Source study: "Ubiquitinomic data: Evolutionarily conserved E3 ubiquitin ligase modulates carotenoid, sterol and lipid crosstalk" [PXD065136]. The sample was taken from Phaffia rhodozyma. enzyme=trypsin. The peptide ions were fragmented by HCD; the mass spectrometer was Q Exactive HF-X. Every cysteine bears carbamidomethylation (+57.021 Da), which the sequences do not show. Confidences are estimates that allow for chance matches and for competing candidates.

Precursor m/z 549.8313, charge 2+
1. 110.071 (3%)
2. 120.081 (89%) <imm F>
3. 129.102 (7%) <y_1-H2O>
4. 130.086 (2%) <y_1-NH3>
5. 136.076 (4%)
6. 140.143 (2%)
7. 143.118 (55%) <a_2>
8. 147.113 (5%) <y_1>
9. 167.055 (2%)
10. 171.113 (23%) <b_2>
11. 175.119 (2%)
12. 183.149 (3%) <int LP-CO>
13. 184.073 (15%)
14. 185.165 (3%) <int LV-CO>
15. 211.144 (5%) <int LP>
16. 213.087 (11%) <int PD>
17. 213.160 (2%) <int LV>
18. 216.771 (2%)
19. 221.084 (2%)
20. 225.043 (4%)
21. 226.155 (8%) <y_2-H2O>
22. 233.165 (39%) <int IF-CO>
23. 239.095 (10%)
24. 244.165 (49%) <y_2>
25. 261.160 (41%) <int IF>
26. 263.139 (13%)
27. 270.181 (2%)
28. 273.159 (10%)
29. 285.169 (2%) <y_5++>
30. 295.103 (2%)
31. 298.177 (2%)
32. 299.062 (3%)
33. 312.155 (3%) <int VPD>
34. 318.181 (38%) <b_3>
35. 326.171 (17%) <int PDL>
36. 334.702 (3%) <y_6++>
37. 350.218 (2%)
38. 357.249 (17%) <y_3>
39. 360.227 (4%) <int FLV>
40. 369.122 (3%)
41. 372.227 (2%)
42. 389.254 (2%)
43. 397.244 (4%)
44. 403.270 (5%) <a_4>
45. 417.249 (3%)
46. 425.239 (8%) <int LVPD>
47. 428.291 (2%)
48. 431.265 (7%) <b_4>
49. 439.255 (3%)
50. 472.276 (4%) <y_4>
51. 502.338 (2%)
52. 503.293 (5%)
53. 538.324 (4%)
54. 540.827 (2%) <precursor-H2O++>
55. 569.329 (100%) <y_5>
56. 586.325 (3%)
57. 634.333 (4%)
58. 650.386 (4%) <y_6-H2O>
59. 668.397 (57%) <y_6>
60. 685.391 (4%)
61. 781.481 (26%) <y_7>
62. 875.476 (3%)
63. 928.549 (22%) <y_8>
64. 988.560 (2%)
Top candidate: GIFLVPDLPK
P(correct): 99%
Elemental formula: C54H87N11O13; Intensity explained: 84%; Bonds covered: 8 of 9; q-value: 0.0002; From protein: Acetyl-coenzyme A synthetase (A0A0F7SUN2); Precursor neutral mass: 1097.648 Da; Residues whose order the peaks leave open: G1-I2